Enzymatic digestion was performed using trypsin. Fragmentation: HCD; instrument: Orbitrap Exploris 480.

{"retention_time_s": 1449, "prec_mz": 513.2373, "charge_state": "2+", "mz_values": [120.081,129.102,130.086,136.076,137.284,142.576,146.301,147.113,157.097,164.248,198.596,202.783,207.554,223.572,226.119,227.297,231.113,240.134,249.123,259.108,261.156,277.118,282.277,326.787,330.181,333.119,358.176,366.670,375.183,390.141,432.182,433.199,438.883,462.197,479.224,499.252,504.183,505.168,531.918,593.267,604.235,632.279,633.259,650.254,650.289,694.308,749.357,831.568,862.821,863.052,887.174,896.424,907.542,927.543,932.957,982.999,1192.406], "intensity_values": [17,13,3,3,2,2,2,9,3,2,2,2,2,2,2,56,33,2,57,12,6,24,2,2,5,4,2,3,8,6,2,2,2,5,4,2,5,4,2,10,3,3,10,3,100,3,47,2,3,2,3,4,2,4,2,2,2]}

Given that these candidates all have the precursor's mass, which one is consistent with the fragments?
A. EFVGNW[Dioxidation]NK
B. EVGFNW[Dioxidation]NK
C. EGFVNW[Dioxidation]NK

The peptide is EFVGNW[Dioxidation]NK (A). How many b and y ions does each candidate match? 9 for A, 5 for B and 5 for C.

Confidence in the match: 90%
Peak identities: 120.08 [immonium F], 129.10 [y1-H2O], 130.09 [y1-NH3], 147.11 [y1], 157.10 [VG internal], 249.12 [a2], 259.11 [b2-H2O], 261.16 [y2], 277.12 [b2], 333.12 [NW[Dioxidation] internal], 358.18 [b3-H2O], 366.67 [y6-NH3++], 375.18 [y6++], 390.14 [GNW[Dioxidation] internal], 462.20 [y3-NH3], 479.22 [y3], 504.18 [GNW[Dioxidation]N internal], 593.27 [y4], 633.26 [y5-NH3], 650.29 [y5], 749.36 [y6], 896.42 [y7]